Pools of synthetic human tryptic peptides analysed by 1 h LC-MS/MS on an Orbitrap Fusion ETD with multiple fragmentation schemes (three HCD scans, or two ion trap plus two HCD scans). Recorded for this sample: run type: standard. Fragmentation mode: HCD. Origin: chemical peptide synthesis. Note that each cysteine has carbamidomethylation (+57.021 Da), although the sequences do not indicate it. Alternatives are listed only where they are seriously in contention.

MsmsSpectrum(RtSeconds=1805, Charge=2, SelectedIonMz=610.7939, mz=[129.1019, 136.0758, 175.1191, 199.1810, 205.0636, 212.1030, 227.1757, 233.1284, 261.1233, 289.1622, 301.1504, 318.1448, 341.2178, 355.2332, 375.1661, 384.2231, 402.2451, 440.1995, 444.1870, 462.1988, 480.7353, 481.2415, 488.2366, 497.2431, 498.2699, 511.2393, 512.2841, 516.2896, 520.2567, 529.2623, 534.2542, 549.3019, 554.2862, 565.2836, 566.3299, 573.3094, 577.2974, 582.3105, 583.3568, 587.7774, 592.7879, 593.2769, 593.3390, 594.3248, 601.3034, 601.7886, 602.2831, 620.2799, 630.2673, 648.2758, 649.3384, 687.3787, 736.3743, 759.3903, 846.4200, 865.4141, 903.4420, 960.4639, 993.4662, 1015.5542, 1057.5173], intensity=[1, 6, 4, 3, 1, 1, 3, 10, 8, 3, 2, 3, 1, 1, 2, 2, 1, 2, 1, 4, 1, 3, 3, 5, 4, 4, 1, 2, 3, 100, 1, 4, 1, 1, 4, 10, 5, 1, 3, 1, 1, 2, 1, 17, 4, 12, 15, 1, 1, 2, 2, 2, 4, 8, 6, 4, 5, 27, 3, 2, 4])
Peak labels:
136.0758 → immonium Y
175.1191 → y1
212.1030 → int(PGG)
233.1284 → a2
261.1233 → b2
289.1622 → y2
318.1448 → b3
375.1661 → b4
402.2451 → y3
444.1870 → b5-H2O
462.1988 → b5
480.7353 → y9^2+
516.2896 → y4
520.2567 → y10-H2O^2+
529.2623 → y10^2+
573.3094 → y5
601.7886 → precursor-H2O^2+
602.2831 → precursor-NH3^2+
620.2799 → a6
630.2673 → b6-H2O
648.2758 → b6
759.3903 → y6
846.4200 → y7
903.4420 → y8
960.4639 → y9
1057.5173 → y10
Suggested sequence: YPGGSWGNINR (almost certain)
Modified residues: none; Precursor error: -0.1 ppm; Intensity explained: 71%; Backbone bonds with an ion: 10 of 10; Observed mass: 1219.573 Da; Order not fixed by the main ion series: none
Likely also present: LLQESGNGFVR/2 at m/z 610.33, with b2 227.1757, b3 355.2332, y6 649.3384, y7 736.3743, y8 865.4141